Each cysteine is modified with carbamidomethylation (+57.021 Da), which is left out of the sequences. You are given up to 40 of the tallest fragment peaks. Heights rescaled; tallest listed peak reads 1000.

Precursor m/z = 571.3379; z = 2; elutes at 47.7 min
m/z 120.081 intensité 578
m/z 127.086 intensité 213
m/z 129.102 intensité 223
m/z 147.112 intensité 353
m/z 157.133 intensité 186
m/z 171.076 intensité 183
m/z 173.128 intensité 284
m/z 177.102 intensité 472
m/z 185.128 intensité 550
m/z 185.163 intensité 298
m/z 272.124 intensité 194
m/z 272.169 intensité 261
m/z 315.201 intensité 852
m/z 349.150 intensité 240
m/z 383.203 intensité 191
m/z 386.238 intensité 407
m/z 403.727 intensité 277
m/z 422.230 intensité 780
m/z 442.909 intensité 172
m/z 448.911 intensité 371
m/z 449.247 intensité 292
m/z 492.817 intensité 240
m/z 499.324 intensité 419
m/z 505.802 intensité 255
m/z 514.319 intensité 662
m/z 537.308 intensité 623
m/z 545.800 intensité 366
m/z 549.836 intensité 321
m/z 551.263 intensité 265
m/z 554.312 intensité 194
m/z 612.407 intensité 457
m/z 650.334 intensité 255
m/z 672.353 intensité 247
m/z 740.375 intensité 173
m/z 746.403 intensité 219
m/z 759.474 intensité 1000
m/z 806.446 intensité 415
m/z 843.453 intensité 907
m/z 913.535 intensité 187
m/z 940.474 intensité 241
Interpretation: NPK(+43.01)FILAPAK
Posterior probability: 85%
PTMs: carbamylation on K3; Theoretical neutral mass: 1140.6655 Da; Intensity explained: 36%; Bond coverage: 7 of 9; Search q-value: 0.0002; Precursor neutral mass: 1140.661 Da; Order not fixed by the main ion series: P2-K3, P8-A9
Ion assignments:
mz,ion
120.081,immonium F
129.102,y_1-18
147.112,y_1
315.201,y_3
383.203,b_3
386.238,y_4
499.324,y_5
505.802,y_9-17(2+)
514.319,y_9(2+)
612.407,y_6
759.474,y_7

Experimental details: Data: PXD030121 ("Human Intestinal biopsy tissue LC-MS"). The specimen is from Homo sapiens. Protease used: trypsin. Instrument: Orbitrap Exploris 480, HCD.